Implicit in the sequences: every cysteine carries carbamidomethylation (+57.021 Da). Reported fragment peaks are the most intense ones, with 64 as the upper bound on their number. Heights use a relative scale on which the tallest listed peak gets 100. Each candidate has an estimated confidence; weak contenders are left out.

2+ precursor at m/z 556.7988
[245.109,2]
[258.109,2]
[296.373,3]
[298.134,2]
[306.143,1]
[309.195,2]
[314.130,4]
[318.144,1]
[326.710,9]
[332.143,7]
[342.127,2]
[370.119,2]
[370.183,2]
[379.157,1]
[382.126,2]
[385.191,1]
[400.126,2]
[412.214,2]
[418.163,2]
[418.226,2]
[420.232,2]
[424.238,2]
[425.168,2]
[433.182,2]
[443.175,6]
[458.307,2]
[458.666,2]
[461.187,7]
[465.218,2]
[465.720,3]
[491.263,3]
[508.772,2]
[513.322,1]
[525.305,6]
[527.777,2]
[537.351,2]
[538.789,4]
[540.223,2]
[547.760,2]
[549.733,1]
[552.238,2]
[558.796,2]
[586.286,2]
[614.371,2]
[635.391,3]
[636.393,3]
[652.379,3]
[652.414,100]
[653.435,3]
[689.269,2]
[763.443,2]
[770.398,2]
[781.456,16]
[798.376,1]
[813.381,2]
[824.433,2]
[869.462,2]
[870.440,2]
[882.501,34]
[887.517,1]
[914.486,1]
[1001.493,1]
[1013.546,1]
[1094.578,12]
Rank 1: TETEPPLLGR - strong
PTMs: none | Chemical formula: C48H81N13O17 | Monoisotopic mass: 1111.5873 Da | Precursor error: -3.9 ppm | Intensity explained: 60% | Cleavages seen: 4 of 9 | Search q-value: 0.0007 | Neutral mass: 1111.583 Da | Order not shown by the fragments: T1-E2, L7-R10
Annotated peaks:
[245.109,2] ?
[258.109,2] ?
[296.373,3] ?
[298.134,2] ?
[306.143,1] ?
[309.195,2] ?
[314.130,4] ?
[318.144,1] ?
[326.710,9] y6++
[332.143,7] b3
[342.127,2] ?
[370.119,2] ?
[370.183,2] ?
[379.157,1] ?
[382.126,2] ?
[385.191,1] ?
[400.126,2] ?
[412.214,2] ?
[418.163,2] ?
[418.226,2] ?
[420.232,2] ?
[424.238,2] ?
[425.168,2] ?
[433.182,2] ?
[443.175,6] b4-H2O
[458.307,2] y4
[458.666,2] ?
[461.187,7] b4
[465.218,2] ?
[465.720,3] ?
[491.263,3] ?
[508.772,2] ?
[513.322,1] ?
[525.305,6] ?
[527.777,2] ?
[537.351,2] ?
[538.789,4] ?
[540.223,2] ?
[547.760,2] ?
[549.733,1] ?
[552.238,2] ?
[558.796,2] ?
[586.286,2] ?
[614.371,2] ?
[635.391,3] y6-NH3
[636.393,3] ?
[652.379,3] ?
[652.414,100] y6
[653.435,3] ?
[689.269,2] ?
[763.443,2] y7-H2O
[770.398,2] ?
[781.456,16] y7
[798.376,1] ?
[813.381,2] ?
[824.433,2] ?
[869.462,2] ?
[870.440,2] ?
[882.501,34] y8
[887.517,1] ?
[914.486,1] ?
[1001.493,1] ?
[1013.546,1] ?
[1094.578,12] ?

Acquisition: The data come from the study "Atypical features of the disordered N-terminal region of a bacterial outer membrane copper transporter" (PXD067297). This one is from Caulobacter vibrioides NA1000. Conditions of this sample: strain: NA1000; medium: PYE. Digestion: trypsin. The peptides were measured on timsTOF Pro.